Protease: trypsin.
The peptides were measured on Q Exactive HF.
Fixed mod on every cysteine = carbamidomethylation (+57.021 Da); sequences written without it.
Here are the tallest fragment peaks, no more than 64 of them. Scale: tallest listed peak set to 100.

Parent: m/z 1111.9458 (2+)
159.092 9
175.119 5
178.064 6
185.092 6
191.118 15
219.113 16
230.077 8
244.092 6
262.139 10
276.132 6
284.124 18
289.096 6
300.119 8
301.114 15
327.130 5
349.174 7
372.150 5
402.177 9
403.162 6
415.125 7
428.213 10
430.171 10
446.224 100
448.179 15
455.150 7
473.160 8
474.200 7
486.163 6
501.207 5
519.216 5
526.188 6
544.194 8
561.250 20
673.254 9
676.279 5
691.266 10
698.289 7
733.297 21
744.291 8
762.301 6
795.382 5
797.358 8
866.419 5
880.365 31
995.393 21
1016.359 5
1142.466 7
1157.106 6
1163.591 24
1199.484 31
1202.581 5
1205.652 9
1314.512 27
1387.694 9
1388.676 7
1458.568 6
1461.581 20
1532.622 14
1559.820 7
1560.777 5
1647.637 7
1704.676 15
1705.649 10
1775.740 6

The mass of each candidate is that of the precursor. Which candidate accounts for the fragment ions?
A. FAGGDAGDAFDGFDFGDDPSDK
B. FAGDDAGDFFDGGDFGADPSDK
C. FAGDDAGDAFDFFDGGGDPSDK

FAGGDAGDAFDGFDFGDDPSDK (A).

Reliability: firm
Peak annotations:
  185.09 internal-PS
  191.12 a2
  219.11 b2
  230.08 internal-GGD
  244.09 internal-GDA
  262.14 y2
  276.13 b3
  300.12 internal-DPS
  301.11 internal-AGGD
  349.17 y3
  428.21 y4-H2O
  430.17 b5-H2O
  446.22 y4
  448.18 b5
  501.21 b6-H2O
  519.22 b6
  561.25 y5
  673.25 b8-H2O
  676.28 y6
  691.27 b8
  733.30 y7
  744.29 b9-H2O
  762.30 b9
  880.37 y8
  995.39 y9
  1142.47 y10
  1199.48 y11
  1314.51 y12
  1461.58 y13
  1532.62 y14
  1647.64 y15
  1704.68 y16